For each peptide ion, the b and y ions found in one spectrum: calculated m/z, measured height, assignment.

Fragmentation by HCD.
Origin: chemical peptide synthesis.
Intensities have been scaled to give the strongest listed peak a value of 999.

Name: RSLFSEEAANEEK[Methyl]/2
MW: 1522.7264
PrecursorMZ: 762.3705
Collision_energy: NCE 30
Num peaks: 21
161.128 450 y1
290.171 999 y2
357.224 30 b3
419.214 120 y3
460.727 40 b8^2
504.293 50 b4
533.257 120 y4
604.294 40 y5
617.789 60 b11^2
675.331 180 y6
720.367 140 b6
804.373 140 y7
849.410 230 b7
920.447 170 b8
991.484 260 b9
1020.448 40 y9
1105.527 180 b10
1167.516 50 y10
1234.570 849 b11
1363.612 390 b12
1367.633 110 y12

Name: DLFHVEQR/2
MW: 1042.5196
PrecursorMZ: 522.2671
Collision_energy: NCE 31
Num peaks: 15
175.119 90 y1
229.118 250 b2
303.178 150 y2
334.677 999 y5^2
376.187 30 b3
408.212 659 y6^2
432.220 380 y3
464.754 150 y7^2
513.246 240 b4
531.289 849 y4
612.314 60 b5
668.347 739 y5
741.357 40 b6
815.416 330 y6
869.415 20 b7

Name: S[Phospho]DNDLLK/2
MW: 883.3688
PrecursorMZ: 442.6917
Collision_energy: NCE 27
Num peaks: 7
147.113 999 y1
260.197 470 y2
301.679 20 y5^2
373.281 220 y3
488.308 589 y4
602.351 719 y5
717.378 280 y6

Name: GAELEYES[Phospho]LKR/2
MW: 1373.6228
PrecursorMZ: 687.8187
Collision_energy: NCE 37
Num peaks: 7
129.066 999 b2
175.119 909 y1
258.108 799 b3
303.214 80 y2
371.193 140 b4
416.298 110 y3
875.402 140 y6

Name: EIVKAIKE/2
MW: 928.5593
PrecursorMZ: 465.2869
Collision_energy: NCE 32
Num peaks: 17
148.060 999 y1
243.134 599 b2
276.155 959 y2
294.689 110 y5^2
342.202 80 b3
344.224 240 y6^2
389.239 240 y3
391.760 290 b7^2
400.766 260 y7^2
460.277 539 y4
470.297 90 b4
541.334 340 b5
588.372 869 y5
654.419 200 b6
687.440 969 y6
782.513 70 b7
800.524 100 y7

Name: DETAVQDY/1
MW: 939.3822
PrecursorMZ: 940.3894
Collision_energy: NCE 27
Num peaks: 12
182.081 247 y1
245.077 168 b2
297.108 56 y2
346.124 314 b3
417.162 999 b4
425.167 483 y3
516.230 561 b5
524.235 112 y4
595.272 34 y5
644.289 79 b6
696.320 45 y6
759.316 79 b7

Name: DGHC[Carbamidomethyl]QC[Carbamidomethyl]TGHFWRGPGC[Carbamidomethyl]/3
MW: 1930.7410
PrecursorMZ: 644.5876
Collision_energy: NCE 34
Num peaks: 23
173.056 20 b2
179.048 999 y1
236.070 50 y2
299.606 10 b5^2
310.115 280 b3
333.123 110 y3
390.144 120 y4
470.145 60 b4
508.730 140 y8^2
527.185 80 b9^2
537.240 50 y9^2
546.245 130 y5
598.204 60 b5
667.779 50 y11^2
731.809 30 y12^2
732.325 400 y6
758.234 20 b6
811.824 140 y13^2
879.393 430 y7
916.304 50 b8
1016.452 50 y8
1073.473 70 y9
1174.521 30 y10